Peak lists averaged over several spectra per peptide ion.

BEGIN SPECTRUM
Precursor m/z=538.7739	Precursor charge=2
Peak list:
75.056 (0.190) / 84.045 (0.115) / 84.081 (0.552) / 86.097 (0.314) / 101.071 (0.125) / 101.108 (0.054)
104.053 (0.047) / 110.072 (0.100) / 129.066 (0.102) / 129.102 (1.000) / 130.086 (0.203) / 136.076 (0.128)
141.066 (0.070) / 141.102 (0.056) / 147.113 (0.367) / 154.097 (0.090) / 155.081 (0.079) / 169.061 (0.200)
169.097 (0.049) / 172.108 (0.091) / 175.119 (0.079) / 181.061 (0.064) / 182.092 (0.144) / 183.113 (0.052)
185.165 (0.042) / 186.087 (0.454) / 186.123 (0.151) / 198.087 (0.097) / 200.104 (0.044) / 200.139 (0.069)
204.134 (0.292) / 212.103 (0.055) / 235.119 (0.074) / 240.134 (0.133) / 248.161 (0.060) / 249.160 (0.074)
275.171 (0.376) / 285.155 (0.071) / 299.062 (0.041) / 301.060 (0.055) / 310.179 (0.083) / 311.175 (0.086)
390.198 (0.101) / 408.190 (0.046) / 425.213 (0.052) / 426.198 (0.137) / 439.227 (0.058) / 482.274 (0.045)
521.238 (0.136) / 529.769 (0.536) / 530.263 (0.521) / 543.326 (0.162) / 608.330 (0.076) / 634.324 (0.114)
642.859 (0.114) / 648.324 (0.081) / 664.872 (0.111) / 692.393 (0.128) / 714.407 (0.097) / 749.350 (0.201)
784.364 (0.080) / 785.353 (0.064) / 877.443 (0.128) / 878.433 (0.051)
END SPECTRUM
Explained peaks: [(84.045, "imm(Q-NH3)"), (84.081, "imm(K-NH3)"), (86.097, "imm(L/I)"), (101.071, "a1"), (101.108, "imm(K)"), (104.053, "imm(M)"), (129.066, "internal AG"), (129.102, "y1-H2O"), (130.086, "y1-NH3"), (147.113, "y1"), (172.108, "a2"), (182.092, "b2-H2O"), (186.123, "y2-H2O"), (200.104, "b2"), (200.139, "internal AK"), (204.134, "y2"), (275.171, "y3"), (390.198, "y4"), (425.213, "b4-H2O"), (426.198, "b4-NH3"), (439.227, "y8²⁺"), (521.238, "y5"), (529.769, "p-H2O²⁺"), (530.263, "p-NH3²⁺"), (634.324, "y6"), (749.350, "y7"), (784.364, "b7-H2O"), (785.353, "b7-NH3"), (877.443, "y8"), (878.433, "y8 13C")]
Putative IDs:
  QAKDIMDAGK | 0.99
Mods: none
Elemental formula: C44H77N13O16S
Explained intensity: 65%
Bonds covered: 8 of 9
Species: Escherichia coli
Order not fixed by the main ion series: Q1-A2

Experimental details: The sample is from Escherichia coli. Fragment ions were generated by HCD.